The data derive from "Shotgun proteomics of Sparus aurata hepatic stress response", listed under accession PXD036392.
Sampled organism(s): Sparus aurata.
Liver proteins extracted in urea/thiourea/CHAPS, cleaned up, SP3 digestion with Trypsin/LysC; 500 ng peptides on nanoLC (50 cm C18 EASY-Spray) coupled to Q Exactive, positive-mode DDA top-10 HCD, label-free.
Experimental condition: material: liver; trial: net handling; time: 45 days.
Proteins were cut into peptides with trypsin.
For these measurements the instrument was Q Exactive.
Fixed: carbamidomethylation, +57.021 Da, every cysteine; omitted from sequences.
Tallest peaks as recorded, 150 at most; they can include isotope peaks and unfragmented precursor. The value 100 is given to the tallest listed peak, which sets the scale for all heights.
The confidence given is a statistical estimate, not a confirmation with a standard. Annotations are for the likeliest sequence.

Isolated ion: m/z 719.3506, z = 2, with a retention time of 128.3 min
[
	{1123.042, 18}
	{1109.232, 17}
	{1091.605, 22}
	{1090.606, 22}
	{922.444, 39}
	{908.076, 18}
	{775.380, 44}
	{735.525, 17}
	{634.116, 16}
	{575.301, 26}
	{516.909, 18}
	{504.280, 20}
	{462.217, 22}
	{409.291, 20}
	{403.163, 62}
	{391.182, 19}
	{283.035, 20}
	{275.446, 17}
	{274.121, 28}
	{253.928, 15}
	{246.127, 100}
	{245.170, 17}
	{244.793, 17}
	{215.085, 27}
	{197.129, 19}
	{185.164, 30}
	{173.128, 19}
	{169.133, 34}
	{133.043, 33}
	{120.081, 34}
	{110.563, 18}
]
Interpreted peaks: 120.081 (immonium F), 133.043 (a1), 246.127 (a2), 274.121 (b2), 391.182 (y3), 403.163 (b3), 462.217 (y4), 575.301 (y5), 775.380 (y7), 922.444 (y8)
Peptide candidates:
- CLELFAELAEDK 99%
Modified residues: only the fixed ones | Chemical formula: C63H100N14O22S | Mass error: +0.6 ppm | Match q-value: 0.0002 | Residues the ladder does not order: C1-L2, A6-E7, E10-K12